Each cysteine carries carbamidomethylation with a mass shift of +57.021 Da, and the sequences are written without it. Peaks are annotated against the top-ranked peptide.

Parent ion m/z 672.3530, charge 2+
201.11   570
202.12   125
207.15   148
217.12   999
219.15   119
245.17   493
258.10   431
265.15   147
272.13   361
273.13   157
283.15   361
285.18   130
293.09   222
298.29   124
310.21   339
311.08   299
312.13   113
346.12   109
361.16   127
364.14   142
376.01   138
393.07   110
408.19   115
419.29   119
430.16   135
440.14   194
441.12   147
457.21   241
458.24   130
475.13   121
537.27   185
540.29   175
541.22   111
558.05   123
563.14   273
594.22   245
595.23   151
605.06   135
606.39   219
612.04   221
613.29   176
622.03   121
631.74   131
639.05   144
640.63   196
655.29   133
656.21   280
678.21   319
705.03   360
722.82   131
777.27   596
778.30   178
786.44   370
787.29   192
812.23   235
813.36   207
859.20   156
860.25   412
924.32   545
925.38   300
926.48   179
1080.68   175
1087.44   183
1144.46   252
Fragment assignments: b(2) 201.11; b(3) 272.13; y(3) 346.12; b(4) 419.29; y(4)-H2O 457.21; y(4) 475.13; y(5)-H2O 594.22; y(5) 612.04; y(7) 812.23; y(8) 925.38; y(8) M+1 926.48
Best candidate: SIAFLAEHEAQK (0.99)
Elemental formula: C60H94N16O19; Calculated monoisotopic mass: 1342.6881 Da; Precursor error: +2.5 ppm; Source protein: Nuclease SbcCD subunit C (sbcC, O06714); Species: Bacillus subtilis

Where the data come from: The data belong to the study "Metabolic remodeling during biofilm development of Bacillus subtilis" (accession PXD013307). The sample is from Bacillus subtilis subsp. subtilis NCIB 3610 = ATCC 6051 = DSM 10. The peptides come from proteins digested with trypsin. The technique used to fragment the peptides was HCD. The fragment scans are low resolution (about ±0.5 m/z).